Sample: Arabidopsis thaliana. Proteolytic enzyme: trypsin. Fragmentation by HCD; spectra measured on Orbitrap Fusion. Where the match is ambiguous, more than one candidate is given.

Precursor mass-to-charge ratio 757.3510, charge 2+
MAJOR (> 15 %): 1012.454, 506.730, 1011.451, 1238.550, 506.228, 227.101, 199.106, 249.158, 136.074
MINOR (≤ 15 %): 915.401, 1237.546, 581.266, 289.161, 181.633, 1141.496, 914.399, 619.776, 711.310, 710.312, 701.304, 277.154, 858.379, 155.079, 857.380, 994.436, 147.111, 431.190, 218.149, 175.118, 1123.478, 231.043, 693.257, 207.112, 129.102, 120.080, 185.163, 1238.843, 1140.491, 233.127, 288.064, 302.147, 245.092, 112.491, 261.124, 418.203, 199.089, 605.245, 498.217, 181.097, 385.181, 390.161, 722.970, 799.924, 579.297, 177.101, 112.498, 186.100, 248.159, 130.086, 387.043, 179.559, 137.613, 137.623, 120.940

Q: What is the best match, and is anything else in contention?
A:
1. IYPEPGFEYENR: very strong

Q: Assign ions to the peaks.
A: 175.118 (y1+); 289.161 (y2+); 418.203 (y3+); 581.266 (y4+); 710.312 (y5+); 857.380 (y6+); 914.399 (y7+); 1011.451 (y8+); 506.228 (y8++); 1140.491 (y9+); 1237.546 (y10+); 277.154 (b2+); 249.158 (a2+); 302.147 (int(PGF)); 431.190 (int(EPGF)); 120.080 (immonium F); 136.074 (immonium Y)